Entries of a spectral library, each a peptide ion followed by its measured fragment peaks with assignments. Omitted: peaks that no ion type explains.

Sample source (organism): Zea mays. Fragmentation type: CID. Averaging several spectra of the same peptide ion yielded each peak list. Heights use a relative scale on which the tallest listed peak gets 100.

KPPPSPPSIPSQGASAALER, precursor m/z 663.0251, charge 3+
417.242; 3 y3+
441.201; 4 PSQGA internal
451.256; 5 b9++
486.241; 5 y10-H2O++
488.265; 5 y4+
499.789; 11 b10++
507.284; 12 b5+
534.763; 4 y11-H2O++
534.792; 6 b11-NH3++
535.256; 19 y11-NH3++
543.772; 65 y11++
559.314; 3 y5+
563.273; 5 PPSPPS internal
646.346; 34 y6+
647.339; 11 y6+ isotope
657.026; 8 prec-H2O+++
657.340; 13 prec-NH3+++
671.353; 15 b14++
705.848; 8 b15-H2O++
714.856; 10 b15++
717.379; 20 y7+
718.373; 4 y7+ isotope
740.883; 8 y15++
770.412; 13 b8-H2O+
771.406; 14 b8-NH3+
774.403; 65 y8+
788.416; 32 b8+
833.932; 4 b18-NH3++
873.502; 10 a9+
874.516; 3 a9+ isotope
881.439; 5 y18++
901.501; 100 b9+
989.484; 16 y10+
990.502; 6 y10+ isotope
1068.529; 10 y11-H2O+
1085.584; 6 b11+
1086.546; 30 y11+
Certainty: high

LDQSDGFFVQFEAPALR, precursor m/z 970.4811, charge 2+
357.171; 20 b3+
444.199; 9 b4+
456.285; 78 y4+
527.322; 51 y5+
541.215; 9 b5-H2O+
559.225; 27 b5+
656.364; 44 y6+
735.319; 19 a7+
745.305; 16 b7-H2O+
763.315; 52 b7+
803.430; 67 y7+
847.408; 9 y15-H2O++
856.417; 30 y15++
882.376; 6 a8+
892.370; 10 b8-H2O+
893.361; 9 b8-NH3+
910.384; 35 b8+
931.487; 100 y8+
961.475; 20 prec-H2O++
961.964; 29 prec-NH3++
981.457; 7 a9+
991.446; 9 b9-H2O+
1009.448; 35 b9+
1030.554; 47 y9+
1120.467; 5 b10-NH3+
1137.512; 18 b10+
1177.621; 34 y10+
1324.681; 10 y11+
1381.709; 10 y12+
1382.722; 11 y12+ isotope
Certainty: high